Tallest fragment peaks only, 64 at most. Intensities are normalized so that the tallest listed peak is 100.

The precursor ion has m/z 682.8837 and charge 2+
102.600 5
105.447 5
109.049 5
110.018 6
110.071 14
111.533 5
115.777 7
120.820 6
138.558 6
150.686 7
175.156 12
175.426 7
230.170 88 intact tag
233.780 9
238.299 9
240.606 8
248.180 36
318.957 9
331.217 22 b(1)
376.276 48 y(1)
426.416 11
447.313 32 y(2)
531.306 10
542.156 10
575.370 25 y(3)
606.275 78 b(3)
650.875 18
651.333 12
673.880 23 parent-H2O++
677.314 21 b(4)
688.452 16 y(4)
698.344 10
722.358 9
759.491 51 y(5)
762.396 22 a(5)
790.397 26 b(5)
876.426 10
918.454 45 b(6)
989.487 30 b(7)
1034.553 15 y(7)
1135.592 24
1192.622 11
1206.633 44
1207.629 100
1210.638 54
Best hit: (tmt)-TC(cam)DALQAK(tmt) (high)
PTMs: a TMT 6/10/11-plex tag on the N-terminus, carbamidomethylation on C2 and a TMT 6/10/11-plex tag on K8; Share of listed intensity explained: 53%; Bonds covered: 6 of 7; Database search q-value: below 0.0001; From protein: proton-translocating NAD(P)(+) transhydrogenase (NNT, A0ABI7ZK95); Neutral mass: 1363.753 Da; Order not fixed by the main ion series: C2-D3

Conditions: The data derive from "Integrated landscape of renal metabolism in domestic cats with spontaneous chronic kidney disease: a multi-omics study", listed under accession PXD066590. The sample derives from Felis catus. Recorded for this sample: material: kidney medulla. For digestion, trypsin was used. Run on Orbitrap Fusion Lumos.